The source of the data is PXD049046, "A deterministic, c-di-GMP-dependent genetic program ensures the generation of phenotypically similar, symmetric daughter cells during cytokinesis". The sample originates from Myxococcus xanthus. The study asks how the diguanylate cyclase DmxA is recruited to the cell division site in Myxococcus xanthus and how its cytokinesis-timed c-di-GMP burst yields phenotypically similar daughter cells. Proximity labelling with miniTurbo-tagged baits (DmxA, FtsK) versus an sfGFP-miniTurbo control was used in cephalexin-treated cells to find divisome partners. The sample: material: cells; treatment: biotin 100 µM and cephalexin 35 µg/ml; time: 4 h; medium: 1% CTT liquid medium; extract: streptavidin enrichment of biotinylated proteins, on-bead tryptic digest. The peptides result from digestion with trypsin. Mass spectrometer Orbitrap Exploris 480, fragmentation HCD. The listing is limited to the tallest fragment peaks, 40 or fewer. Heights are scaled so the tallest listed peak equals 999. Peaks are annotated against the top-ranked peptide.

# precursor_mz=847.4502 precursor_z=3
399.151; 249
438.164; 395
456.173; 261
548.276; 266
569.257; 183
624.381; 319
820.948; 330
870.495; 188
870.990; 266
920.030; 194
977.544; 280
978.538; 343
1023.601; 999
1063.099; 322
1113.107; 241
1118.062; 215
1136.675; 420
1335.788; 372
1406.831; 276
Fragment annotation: {"y6": 624.381, "y10": 1023.601, "y11 +I": 1136.675, "y13 +AQ": 1335.788, "y14 +A": 1406.831, "y16++ +AY": 820.948, "y17++ +V": 870.495, "y18++ +V": 920.030, "y19++ +D": 977.544, "y22++ +TGI": 1113.107, "b4-H2O": 399.151, "b5-H2O": 456.173, "b6-H2O": 569.257, "y17++ iso1": 870.990}
Interpretation: EGETGIDVVAYAAQISAQLGAHVIK (fairly high, 90%)
Modified residues: none | Molecular formula: C112H182N30O37 | Theoretical neutral mass: 2539.3282 Da | Bond coverage: 10 of 24 | Precursor neutral mass: 2539.329 Da